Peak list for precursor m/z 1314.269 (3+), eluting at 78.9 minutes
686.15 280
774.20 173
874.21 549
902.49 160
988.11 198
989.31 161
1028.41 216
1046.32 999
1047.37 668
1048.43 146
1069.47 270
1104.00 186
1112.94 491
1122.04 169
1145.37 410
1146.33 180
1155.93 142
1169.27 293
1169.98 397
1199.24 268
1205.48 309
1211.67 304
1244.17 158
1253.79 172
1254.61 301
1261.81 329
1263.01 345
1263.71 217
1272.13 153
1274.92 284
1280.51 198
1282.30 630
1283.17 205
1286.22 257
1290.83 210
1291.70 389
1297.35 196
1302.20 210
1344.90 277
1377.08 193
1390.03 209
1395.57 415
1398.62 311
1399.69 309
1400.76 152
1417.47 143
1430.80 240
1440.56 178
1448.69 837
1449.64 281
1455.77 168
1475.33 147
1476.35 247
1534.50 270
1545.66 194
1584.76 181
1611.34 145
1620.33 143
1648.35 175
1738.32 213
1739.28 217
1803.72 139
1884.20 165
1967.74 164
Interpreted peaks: 686.15 = y5, 874.21 = y7, 1046.32 = y9, 1145.37 = y10, 988.11 = y18 2+, 1069.47 = y19 2+, 1263.01 = y22 2+, 1344.90 = y23 2+, 1261.81 = y33 3+, 1545.66 = b13, 1803.72 = b15, 902.49 = b15 2+, 1112.94 = b19 2+, 1169.98 = b20 2+, 1291.70 = b22 2+, 1398.62 = b24 2+, 1534.50 = b27 2+, 1584.76 = b28 2+, 1738.32 = b31 2+, 1884.20 = b33 2+, 1104.00 = b19-H2O 2+, 1047.37 = y9 13C, 1146.33 = y10 13C
Proposed sequence: [+57.0215]-TPEELSAIKQVYEEEYGSNLEDDVVGDTSGYYQR, 15%; alternatively TPE[+57.0215]ELSAIKQVYEEEYGSNLEDDVVGDTSGYYQR, 10%; alternatively TPEE[+57.0215]LSAIKQVYEEEYGSNLEDDVVGDTSGYYQR, 10%; alternatively TPEELSAIK[+57.0215]QVYEEEYGSNLEDDVVGDTSGYYQR, 5%; alternatively something else, 60%
Measured neutral mass: 3939.785 Da

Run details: The proteins underwent trypsin digestion. Precursors were fragmented using CID. Fragment m/z values are accurate only to about 0.5.